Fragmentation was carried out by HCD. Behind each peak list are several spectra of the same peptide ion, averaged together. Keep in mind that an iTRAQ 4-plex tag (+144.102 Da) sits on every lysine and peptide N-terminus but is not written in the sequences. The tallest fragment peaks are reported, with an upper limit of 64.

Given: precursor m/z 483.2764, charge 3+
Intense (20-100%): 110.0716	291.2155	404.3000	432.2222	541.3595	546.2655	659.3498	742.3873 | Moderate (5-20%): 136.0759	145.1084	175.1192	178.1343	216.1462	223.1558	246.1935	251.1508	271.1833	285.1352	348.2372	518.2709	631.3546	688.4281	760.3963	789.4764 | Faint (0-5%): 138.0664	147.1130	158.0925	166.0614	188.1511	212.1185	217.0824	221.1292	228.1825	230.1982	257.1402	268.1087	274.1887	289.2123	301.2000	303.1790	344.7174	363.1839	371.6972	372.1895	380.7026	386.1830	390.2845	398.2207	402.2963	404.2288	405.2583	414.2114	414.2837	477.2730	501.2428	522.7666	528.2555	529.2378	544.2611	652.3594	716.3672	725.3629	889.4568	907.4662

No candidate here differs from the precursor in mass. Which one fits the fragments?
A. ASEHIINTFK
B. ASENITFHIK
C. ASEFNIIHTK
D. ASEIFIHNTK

Option B, ASENITFHIK.

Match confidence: high
Peak assignments:
- y1, 291.2155
- y2, 404.3000
- y3, 541.3595
- y3²⁺, 271.1833
- y4, 688.4281
- y4²⁺, 344.7174
- y5, 789.4764
- b1, 216.1462
- b2, 303.1790
- b3, 432.2222
- b4, 546.2655
- b5, 659.3498
- b6, 760.3963
- b7, 907.4662
- b8²⁺, 522.7666
- y1-NH3, 274.1887
- b3-H2O, 414.2114
- b4-H2O, 528.2555
- b4-NH3, 529.2378
- b6-H2O, 742.3873
- b7-H2O, 889.4568
- a1, 188.1511
- a3, 404.2288
- a4, 518.2709
- a5, 631.3546
- p-H2O³⁺, 477.2730
- int(SE), 217.0824
- int(HI-CO), 223.1558
- int(HI), 251.1508
- int(FH-CO), 257.1402
- int(FH), 285.1352
- int(TFH), 386.1830
- int(FHI), 398.2207
- immonium H, 110.0716
- intact tag, 145.1084